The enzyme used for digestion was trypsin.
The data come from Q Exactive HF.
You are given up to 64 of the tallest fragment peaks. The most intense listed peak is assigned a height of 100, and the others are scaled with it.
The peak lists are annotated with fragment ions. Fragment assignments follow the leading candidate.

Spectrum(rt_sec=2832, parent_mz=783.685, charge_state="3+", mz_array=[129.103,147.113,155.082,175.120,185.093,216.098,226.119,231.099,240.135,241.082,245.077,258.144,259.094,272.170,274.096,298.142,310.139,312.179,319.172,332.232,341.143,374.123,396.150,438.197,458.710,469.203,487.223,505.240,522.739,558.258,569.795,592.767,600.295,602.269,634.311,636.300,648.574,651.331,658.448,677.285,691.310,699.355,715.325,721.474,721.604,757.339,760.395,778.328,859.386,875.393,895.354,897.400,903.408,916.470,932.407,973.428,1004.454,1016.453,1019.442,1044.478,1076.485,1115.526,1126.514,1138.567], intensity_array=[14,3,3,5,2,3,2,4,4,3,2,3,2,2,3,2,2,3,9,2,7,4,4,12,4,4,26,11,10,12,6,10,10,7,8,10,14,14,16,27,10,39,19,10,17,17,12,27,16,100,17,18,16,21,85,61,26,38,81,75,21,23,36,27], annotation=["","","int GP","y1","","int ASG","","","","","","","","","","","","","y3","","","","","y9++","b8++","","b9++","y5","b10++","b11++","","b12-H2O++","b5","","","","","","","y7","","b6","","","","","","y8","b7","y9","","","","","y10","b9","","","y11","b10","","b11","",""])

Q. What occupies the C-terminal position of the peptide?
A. Arginine [R].

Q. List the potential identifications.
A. RPC[Carbamidomethyl]SVVC[Carbamidomethyl]GGAASGASGPTGDADSGR
Confidence: 99%
Competing matches: none in contention